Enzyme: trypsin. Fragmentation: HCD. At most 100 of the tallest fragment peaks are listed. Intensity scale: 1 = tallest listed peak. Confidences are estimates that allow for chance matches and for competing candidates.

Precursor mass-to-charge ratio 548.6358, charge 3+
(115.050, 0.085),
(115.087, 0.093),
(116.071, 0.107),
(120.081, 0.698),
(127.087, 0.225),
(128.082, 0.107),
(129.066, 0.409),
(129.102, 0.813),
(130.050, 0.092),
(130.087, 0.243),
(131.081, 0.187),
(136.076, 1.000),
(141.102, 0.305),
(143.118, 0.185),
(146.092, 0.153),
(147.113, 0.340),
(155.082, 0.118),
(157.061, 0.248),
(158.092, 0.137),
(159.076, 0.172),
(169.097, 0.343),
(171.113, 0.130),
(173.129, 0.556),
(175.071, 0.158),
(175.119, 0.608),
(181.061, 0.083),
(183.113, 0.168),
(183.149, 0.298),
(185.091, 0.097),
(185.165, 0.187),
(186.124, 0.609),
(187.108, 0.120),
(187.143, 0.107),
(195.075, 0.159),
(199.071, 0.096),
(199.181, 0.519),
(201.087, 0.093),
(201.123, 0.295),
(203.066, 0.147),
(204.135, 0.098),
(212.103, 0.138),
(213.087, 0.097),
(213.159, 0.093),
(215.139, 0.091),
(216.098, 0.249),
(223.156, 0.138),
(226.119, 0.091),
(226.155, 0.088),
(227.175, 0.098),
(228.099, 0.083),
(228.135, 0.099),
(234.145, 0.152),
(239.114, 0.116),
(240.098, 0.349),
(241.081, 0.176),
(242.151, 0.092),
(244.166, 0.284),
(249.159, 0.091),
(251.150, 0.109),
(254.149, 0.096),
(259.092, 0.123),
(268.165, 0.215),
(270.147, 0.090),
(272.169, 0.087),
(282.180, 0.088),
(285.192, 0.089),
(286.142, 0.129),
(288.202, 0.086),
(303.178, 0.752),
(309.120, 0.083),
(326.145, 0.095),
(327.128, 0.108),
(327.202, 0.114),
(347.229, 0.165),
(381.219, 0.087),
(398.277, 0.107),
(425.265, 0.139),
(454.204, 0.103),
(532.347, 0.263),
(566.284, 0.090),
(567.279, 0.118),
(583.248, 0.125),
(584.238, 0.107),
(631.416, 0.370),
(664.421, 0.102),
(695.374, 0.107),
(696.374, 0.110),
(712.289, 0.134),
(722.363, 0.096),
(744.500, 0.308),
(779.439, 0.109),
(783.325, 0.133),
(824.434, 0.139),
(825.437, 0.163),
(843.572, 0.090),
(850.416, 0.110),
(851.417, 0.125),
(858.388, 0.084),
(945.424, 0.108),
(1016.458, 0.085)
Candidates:
#1 QQSQEEAVIVK(+57.02)LSK, probability 0.90
Mods: carbamidomethylation on K11
Calculated monoisotopic mass: 1642.8890 Da
Matched intensity: 21%
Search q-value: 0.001
Neutral mass: 1642.886 Da
Stretches of unproven order: Q1-A7
Peak assignments: {"129.102": "y1-H2O+", "631.416": "y5+", "240.098": "b2-NH3+", "147.113": "y1+", "744.500": "y6+", "532.347": "y4+", "130.087": "y1-NH3+", "347.229": "y3+", "234.145": "y2+", "712.289": "b6-H2O+", "783.325": "b7-H2O+", "583.248": "b5-H2O+", "239.114": "b2-H2O+", "327.128": "b3-NH3+", "584.238": "b5-NH3+", "454.204": "b4-H2O+", "326.145": "b3-H2O+", "843.572": "y7+"}